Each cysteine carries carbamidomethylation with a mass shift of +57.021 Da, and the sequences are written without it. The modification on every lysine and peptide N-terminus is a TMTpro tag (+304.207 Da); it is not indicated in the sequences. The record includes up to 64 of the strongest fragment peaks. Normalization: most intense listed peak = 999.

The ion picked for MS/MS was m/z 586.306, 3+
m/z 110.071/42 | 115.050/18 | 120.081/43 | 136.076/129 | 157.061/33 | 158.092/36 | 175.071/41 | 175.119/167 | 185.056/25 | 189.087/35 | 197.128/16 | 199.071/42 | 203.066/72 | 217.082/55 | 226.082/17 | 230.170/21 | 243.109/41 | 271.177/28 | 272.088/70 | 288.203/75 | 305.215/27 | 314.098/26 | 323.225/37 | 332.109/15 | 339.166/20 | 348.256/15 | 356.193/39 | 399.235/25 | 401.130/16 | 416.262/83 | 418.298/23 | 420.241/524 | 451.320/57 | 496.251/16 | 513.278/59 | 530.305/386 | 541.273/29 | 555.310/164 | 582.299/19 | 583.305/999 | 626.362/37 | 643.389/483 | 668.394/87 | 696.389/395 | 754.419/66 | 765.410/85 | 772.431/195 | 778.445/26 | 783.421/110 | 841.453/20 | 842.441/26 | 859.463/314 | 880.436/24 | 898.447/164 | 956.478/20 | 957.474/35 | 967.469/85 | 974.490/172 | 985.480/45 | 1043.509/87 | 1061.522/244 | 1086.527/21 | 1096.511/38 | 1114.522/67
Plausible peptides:
- DYLSDSELNQLR (99%)
PTMs: only the fixed ones; Monoisotopic mass: 1755.8964 Da; Explained intensity: 91%; Bonds covered: 11 of 11; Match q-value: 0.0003; Protein match: Protein bassoon (Bsn, O88778); Residues: 3004-3015
What each peak is:
  136.076 Y immonium
  158.092 y1-NH3
  175.071 internal-SD-CO
  175.119 y1
  185.056 internal-SD-H2O
  189.087 internal-SE-CO
  199.071 internal-SE-H2O
  203.066 internal-SD
  217.082 internal-SE
  243.109 internal-NQ
  271.177 y2-NH3
  288.203 y2
  305.215 cleaved tag
  314.098 internal-DSE-H2O
  332.109 internal-DSE
  356.193 internal-LNQ
  399.235 y3-NH3
  416.262 y3
  420.241 b1
  513.278 y4-NH3
  530.305 y4
  555.310 a2
  583.305 b2
  626.362 y5-NH3
  643.389 y5
  668.394 a3
  696.389 b3
  754.419 y6-H2O
  765.410 b4-H2O
  772.431 y6
  783.421 b4
  841.453 y7-H2O
  842.441 y7-NH3
  859.463 y7
  880.436 b5-H2O
  898.447 b5
  956.478 y8-H2O
  967.469 b6-H2O
  974.490 y8
  985.480 b6
  1043.509 y9-H2O
  1061.522 y9
  1086.527 a7
  1096.511 b7-H2O
  1114.522 b7

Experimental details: Source organism: Rattus norvegicus. Sample details: material: hippocampus; time: young adult (8 weeks old at start); tmt mix: ethanol gavage and water gavage rats; fraction: 15. Proteins were subjected to digestion with trypsin. The mass spectrometer used for acquisition was Q Exactive HF.